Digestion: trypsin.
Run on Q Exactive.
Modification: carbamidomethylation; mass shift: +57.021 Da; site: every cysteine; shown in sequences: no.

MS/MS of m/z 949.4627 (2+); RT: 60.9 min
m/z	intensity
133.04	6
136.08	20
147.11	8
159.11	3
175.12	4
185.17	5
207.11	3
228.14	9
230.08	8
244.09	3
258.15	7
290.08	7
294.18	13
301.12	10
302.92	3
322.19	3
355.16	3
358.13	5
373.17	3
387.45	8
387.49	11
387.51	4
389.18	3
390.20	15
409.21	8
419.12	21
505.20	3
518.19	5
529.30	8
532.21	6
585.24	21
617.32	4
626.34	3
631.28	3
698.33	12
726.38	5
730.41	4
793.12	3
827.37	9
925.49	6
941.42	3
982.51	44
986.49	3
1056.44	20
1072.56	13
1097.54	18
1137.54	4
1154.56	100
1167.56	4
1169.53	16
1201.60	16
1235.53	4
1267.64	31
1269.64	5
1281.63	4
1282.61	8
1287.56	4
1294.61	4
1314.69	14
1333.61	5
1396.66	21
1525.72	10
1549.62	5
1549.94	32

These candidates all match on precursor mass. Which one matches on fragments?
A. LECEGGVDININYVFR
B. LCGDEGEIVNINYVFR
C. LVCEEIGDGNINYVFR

It is C, LVCEEIGDGNINYVFR. Per candidate, the matched b and y ions number 4 for A, 3 for B and 9 for C.

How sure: confident
Peak identities: y1 +R = 175.12, y2 +F = 322.19, y7 = 925.49, y8 +G = 982.51, y9 +D = 1097.54, y10 +G = 1154.56, y11 +I = 1267.64, y13 +EE = 1525.72, b5 = 631.28, y10-17 = 1137.54, a2 = 185.17, GDG internal = 230.08, CEE internal = 419.12, VCEE internal = 518.19, CEEI internal = 532.21, imm C(cam) = 133.04, imm Y = 136.08